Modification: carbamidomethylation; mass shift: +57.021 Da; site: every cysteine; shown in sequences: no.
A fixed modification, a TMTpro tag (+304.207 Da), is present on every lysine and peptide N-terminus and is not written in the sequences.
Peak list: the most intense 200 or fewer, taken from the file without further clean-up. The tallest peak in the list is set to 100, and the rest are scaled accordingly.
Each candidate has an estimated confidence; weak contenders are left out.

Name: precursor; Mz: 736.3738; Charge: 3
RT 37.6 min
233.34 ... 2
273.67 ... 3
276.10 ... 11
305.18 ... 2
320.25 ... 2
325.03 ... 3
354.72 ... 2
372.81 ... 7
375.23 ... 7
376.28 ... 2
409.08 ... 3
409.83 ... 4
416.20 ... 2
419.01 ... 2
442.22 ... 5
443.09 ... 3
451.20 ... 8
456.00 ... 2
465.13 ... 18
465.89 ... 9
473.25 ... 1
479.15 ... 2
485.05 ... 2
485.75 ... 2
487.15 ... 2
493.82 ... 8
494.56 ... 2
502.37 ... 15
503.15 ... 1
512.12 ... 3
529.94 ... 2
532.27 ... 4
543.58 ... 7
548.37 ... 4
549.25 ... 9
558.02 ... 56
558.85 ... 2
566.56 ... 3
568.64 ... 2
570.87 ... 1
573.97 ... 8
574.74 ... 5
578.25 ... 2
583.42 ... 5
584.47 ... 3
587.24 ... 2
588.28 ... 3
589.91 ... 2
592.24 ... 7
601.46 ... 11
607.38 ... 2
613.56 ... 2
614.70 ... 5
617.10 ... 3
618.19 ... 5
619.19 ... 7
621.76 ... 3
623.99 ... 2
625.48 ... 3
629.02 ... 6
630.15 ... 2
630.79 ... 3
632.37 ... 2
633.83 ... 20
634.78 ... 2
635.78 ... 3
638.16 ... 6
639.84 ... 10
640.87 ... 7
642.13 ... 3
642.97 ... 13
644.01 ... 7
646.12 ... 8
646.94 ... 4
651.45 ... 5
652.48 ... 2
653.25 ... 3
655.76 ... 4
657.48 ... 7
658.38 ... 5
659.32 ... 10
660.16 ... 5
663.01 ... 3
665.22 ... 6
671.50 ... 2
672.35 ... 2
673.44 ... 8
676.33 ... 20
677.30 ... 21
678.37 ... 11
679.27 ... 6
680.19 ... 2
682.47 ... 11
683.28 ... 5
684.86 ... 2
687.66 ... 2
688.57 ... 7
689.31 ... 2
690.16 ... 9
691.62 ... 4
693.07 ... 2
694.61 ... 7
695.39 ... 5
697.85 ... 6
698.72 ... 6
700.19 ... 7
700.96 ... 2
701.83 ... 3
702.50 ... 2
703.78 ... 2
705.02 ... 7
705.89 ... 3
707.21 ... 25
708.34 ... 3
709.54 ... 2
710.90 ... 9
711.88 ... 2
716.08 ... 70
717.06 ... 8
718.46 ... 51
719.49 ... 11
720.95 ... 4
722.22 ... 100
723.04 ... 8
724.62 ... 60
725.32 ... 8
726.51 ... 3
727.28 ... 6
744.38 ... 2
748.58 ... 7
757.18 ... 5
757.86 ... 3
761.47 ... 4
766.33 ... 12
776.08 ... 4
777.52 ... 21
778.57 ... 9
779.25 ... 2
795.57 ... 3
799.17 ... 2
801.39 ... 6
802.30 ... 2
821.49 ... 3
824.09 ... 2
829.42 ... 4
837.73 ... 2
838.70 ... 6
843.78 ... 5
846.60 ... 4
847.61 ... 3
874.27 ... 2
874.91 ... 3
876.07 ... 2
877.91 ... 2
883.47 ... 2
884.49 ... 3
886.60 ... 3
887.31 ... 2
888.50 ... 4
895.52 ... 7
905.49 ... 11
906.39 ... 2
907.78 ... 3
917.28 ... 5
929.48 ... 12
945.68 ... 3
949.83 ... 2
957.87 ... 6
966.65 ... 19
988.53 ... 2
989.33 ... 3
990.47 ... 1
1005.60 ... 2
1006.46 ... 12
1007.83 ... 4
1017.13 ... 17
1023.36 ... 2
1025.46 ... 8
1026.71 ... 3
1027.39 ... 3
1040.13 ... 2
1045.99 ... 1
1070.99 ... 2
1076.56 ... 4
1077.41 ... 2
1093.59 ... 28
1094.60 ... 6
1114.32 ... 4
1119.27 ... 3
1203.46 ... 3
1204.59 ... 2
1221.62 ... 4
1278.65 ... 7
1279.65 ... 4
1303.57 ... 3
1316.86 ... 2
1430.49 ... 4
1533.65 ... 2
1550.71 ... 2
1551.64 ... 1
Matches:
  HSQSGQGQSTQTGSR[Deamidated]VTR (confidence 90%)
Modifications: citrullination on R15
Molecular formula: C81[13C]7H148N30[15N]2O34
Calculated monoisotopic mass: 2206.1011 Da
Order taken from the database: S2-Q3, G13-S14
Explained peaks: y2 = 276.10 | y3 = 375.23 | y4 = 532.27 | y6 = 676.33 | y7 = 777.52 | y8 = 905.49 | y9 = 1006.46 | y10 = 1093.59 | y11 = 1221.62 | y12 = 1278.65 | y12++ = 639.84 | y15 = 1550.71 | y17++ = 883.47 | b1 = 442.22 | b4 = 744.38 | b5 = 801.39 | b6 = 929.48 | b6++ = 465.13 | b7++ = 493.82 | b8++ = 558.02 | b9++ = 601.46 | b11++ = 716.08 | b12++ = 766.33 | b16++ = 966.65 | b17++ = 1017.13 | y6-NH3 = 659.32 | b10-H2O++ = 642.97 | y3 M+1 = 376.28 | y6-NH3 M+1 = 660.16 | y7 M+1 = 778.57 | b5 M+1 = 802.30 | y8 M+1 = 906.39 | y10 M+1 = 1094.60 | y12 M+1 = 1279.65 | y15 M+1 = 1551.64

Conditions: The specimen is from Homo sapiens. Sample conditions: strain: HEK293A; material: cells; extract: streptavidin pulldown of biotinylated proteins; multiplexed conditions: Galphaq(Q209L)-TurboID, Galphaq(wild type)-TurboID, TurboID-CaaX control. Digestion enzyme: trypsin. For these measurements the instrument was Orbitrap Fusion and fragmentation was done by CID. The fragment scans are low resolution (about ±0.5 m/z).